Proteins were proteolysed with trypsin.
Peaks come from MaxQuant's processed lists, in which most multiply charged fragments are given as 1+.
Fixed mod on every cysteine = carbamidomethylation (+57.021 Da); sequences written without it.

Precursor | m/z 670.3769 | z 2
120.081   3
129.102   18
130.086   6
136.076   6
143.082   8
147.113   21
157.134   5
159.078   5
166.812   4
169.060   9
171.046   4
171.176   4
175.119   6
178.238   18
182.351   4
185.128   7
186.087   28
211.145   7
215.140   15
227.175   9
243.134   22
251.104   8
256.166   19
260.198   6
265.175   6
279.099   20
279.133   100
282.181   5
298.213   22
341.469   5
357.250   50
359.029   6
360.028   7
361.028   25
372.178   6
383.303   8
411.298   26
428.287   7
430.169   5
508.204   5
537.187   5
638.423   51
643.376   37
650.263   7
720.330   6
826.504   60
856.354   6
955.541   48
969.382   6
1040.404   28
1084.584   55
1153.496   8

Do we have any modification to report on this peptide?
Nope.

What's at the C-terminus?
The residue is lysine (K).

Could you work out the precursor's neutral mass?
Using (m/z − 1.00728) × 2, the mass is 1338.739 Da.

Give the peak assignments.
y1 +K 147.113
y2 +L 260.198
y3 +P 357.250
y4 +A 428.287
y6 +PL 638.423
y8 +ST 826.504
y9 +E 955.541
y10 +E 1084.584
b2 +AA 143.082
b3 +L 256.166
y1-H2O 129.102
y1-NH3 130.086
internal-PLA 282.181
internal-LEE 372.178

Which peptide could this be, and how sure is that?
AALEESTPLAPLK - 0.99

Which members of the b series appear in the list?
b2 and b3.

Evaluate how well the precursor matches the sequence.
Referenced to the computed m/z of 670.3770, the error is -0.2 ppm.

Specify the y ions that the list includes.
y1, y2, y3, y4, y6, y8, y9 and y10.